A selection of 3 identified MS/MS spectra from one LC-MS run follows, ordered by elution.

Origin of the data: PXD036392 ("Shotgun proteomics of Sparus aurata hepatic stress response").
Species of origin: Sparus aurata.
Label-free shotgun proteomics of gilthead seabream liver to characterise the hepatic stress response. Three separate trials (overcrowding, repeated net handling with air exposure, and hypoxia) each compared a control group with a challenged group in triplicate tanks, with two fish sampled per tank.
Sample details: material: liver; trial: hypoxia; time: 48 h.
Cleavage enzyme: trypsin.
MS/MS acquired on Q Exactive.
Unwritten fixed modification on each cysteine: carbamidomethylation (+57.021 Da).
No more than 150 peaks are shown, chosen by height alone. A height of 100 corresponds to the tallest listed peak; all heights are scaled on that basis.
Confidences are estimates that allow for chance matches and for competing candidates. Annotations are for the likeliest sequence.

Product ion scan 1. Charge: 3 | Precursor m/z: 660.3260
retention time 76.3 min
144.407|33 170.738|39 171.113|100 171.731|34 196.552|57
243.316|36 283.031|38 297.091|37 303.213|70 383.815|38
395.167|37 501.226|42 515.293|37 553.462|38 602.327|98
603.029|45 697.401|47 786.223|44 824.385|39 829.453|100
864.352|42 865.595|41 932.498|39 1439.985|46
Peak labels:
- 171.11: b2
- 829.45: y7
- 602.33: y5
- 303.21: y2
- 697.40: y6-H2O
- 515.29: y4
Call: VAADGFMSSNGINISPDKR
Est. probability: 0.90

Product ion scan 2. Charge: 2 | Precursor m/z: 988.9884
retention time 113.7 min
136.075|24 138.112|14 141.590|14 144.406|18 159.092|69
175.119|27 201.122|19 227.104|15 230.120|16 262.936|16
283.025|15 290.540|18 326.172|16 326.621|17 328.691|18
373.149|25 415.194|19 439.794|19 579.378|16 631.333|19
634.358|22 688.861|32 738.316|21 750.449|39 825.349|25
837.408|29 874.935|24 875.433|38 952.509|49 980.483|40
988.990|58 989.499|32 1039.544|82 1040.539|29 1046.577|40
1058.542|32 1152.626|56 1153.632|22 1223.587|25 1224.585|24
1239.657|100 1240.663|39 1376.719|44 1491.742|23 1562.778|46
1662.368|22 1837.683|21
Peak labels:
- 1239.66: y11
- 1039.54: y9
- 159.09: immonium W
- 988.99: p^2
- 1152.63: y10
- 952.51: y8
- 1562.78: y14
- 1376.72: y12
- 980.48: p-NH3^2
- 1240.66: y11 iso1
- 750.45: y6
- 875.43: y15^2 iso1
- 989.50: p^2 iso1
- 688.86: y12^2
- 1040.54: y9 iso1
- 175.12: y1
- 373.15: int WAD
- 825.35: b7
- 874.94: y15^2
- 1491.74: y13
- 1153.63: y10 iso1
- 738.32: b6
- 201.12: a2
- 415.19: b3
Call: EVWADHSISSDTITLFR
Est. probability: 0.99

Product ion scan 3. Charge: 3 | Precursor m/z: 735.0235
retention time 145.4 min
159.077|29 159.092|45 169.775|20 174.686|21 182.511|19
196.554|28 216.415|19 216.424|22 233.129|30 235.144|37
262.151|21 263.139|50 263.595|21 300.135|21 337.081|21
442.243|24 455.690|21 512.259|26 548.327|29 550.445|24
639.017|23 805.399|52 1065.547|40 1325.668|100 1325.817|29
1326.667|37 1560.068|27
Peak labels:
- 1325.67: y11
- 805.40: y7
- 159.09: immonium W
- 1065.55: y9
- 1326.67: y11 iso1
- 159.08: b2
- 262.15: y2
Call: SADGWVYVPYFIASHFTSR
Est. probability: 0.90